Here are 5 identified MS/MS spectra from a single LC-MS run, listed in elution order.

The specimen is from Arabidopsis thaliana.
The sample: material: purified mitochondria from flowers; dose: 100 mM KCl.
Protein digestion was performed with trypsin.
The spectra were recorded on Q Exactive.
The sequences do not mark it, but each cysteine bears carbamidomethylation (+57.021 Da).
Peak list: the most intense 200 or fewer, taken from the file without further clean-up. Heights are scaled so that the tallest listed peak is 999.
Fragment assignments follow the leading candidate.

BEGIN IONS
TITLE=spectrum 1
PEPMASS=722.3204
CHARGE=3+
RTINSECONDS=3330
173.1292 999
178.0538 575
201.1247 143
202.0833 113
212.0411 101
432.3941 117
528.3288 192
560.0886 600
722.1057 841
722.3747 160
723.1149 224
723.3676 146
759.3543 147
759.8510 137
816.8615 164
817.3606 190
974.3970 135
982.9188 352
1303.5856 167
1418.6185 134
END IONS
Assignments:
| m/z | ion |
|---|---|
| 173.1292 | a2+ |
| 982.9188 | y17++ |
| 528.3288 | y4+ |
| 817.3606 | y14++ M+1 |
| 1303.5856 | y11+ |
| 816.8615 | y14++ |
| 759.3543 | y13++ |
| 201.1247 | b2+ |
| 759.8510 | y13++ M+1 |
| 974.3970 | y17-NH3++ |
| 1418.6185 | y12+ |
| 202.0833 | int(NS) |
Peptide: SLNSMDVDSDSENDQPQKR, 0.90
Formula: C84H137N27O38S; Observed mass: 2163.939 Da

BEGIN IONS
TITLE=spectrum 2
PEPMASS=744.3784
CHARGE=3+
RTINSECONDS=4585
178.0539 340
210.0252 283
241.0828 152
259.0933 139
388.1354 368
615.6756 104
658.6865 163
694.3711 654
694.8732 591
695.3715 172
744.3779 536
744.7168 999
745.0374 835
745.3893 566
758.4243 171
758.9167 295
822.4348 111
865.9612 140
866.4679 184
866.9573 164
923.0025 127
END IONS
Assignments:
| m/z | ion |
|---|---|
| 744.7168 | prec+++ M+1 |
| 694.3711 | y13++ |
| 694.8732 | y13++ M+1 |
| 744.3779 | prec+++ |
| 388.1354 | b3+ |
| 866.4679 | y16++ M+1 |
| 695.3715 | y13++ M+2 |
| 758.4243 | y14++ |
| 241.0828 | b2-H2O+ |
| 865.9612 | y16++ |
| 259.0933 | b2+ |
Peptide: (+42.01)-SEELSQKPSSAQSLSLREGR, 0.90
Formula: C91H155N29O36; Observed mass: 2230.113 Da

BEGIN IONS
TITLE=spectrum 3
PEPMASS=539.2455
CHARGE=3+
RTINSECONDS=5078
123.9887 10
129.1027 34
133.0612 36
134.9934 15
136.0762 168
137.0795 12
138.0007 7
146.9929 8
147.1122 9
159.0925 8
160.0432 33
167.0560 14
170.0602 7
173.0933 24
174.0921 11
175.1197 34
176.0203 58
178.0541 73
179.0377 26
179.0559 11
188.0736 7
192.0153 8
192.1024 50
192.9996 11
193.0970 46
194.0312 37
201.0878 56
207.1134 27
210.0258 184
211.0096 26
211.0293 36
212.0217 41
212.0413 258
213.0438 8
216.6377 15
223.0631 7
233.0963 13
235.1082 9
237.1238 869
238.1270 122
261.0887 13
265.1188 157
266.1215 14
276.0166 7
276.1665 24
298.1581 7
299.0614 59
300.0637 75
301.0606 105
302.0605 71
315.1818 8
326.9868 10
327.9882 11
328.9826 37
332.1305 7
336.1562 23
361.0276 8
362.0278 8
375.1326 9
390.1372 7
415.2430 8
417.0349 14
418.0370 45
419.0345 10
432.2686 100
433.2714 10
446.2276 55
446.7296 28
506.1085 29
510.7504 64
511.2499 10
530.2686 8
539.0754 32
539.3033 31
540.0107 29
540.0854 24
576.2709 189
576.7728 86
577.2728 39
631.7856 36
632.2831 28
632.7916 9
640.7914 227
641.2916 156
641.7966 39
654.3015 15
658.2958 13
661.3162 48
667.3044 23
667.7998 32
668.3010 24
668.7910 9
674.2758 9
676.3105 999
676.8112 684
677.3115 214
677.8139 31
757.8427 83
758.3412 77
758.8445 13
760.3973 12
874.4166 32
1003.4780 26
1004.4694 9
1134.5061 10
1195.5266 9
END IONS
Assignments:
| m/z | ion |
|---|---|
| 676.3105 | y11++ |
| 237.1238 | a2+ |
| 676.8112 | y11++ M+1 |
| 640.7914 | y10++ |
| 677.3115 | y11++ M+2 |
| 576.2709 | y9++ |
| 136.0762 | immonium Y |
| 265.1188 | b2+ |
| 641.2916 | y10++ M+1 |
| 238.1270 | a2+ M+1 |
| 432.2686 | y3+ |
| 576.7728 | y9++ M+1 |
| 757.8427 | y12++ |
| 758.3412 | y12++ M+1 |
| 510.7504 | y8++ |
| 201.0878 | int(AE) |
| 446.2276 | y7++ |
| 661.3162 | y5-NH3+ |
| 641.7966 | y10++ M+2 |
| 577.2728 | y9++ M+2 |
| 631.7856 | y10-H2O++ |
| 175.1197 | y1+ |
| 667.7998 | y11-NH3++ |
| 874.4166 | y7-NH3+ |
| 677.8139 | y11++ M+3 |
| 632.2831 | y10-H2O++ M+1 |
| 446.7296 | y7++ M+1 |
| 207.1134 | int(YA-CO) |
| 668.3010 | y11-NH3++ M+1 |
| 276.1665 | y2+ |
| 173.0933 | int(AE-CO) |
| 336.1562 | b3+ |
| 667.3044 | y11-H2O++ |
| 216.6377 | y3++ |
| 266.1215 | b2+ M+1 |
| 758.8445 | y12++ M+2 |
| 233.0963 | int(EM-CO) |
| 261.0887 | int(EM) |
| 137.0795 | immonium Y M+1 |
| 1134.5061 | y9-NH3+ |
| 511.2499 | y8++ M+1 |
| 433.2714 | y3+ M+1 |
| 375.1326 | int(MEN) |
| 235.1082 | int(YA) |
| 415.2430 | y3-NH3+ |
| 530.2686 | y4-NH3+ |
| 332.1305 | int(AEM) |
| 390.1372 | int(EME) |
Peptide: TYAEMENVMDRTR, 0.99
Formula: C65H106N20O24S2; Observed mass: 1614.715 Da

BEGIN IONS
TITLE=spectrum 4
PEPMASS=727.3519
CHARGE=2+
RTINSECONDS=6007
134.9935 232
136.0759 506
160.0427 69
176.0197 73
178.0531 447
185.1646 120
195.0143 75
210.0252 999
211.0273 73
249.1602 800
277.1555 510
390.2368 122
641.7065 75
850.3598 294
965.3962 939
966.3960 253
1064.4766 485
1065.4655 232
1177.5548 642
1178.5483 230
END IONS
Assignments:
| m/z | ion |
|---|---|
| 965.3962 | y8+ |
| 249.1602 | a2+ |
| 1177.5548 | y10+ |
| 277.1555 | b2+ |
| 136.0759 | immonium Y |
| 1064.4766 | y9+ |
| 850.3598 | y7+ |
| 966.3960 | y8+ M+1 |
| 1178.5483 | y10+ M+1 |
| 390.2368 | b3+ |
Peptide: YLLVDNDMEVSR, 0.90
Formula: C62H100N16O22S; Observed mass: 1452.689 Da

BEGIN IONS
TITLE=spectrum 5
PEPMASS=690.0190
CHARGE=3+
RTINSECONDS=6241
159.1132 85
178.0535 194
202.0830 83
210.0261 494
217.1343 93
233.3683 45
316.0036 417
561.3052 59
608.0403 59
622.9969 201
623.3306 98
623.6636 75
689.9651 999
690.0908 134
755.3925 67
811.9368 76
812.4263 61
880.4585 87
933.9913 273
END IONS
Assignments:
| m/z | ion |
|---|---|
| 933.9913 | y17++ |
| 622.9969 | y17+++ |
| 623.3306 | y17+++ M+1 |
| 880.4585 | y8+ |
| 202.0830 | b2+ |
| 811.9368 | y15++ |
| 623.6636 | y17+++ M+2 |
| 755.3925 | y14++ |
| 561.3052 | y5+ |
Peptide: SNPFLGSNKDKGYVSDLAR, 0.90
Formula: C90H142N26O30; Observed mass: 2067.035 Da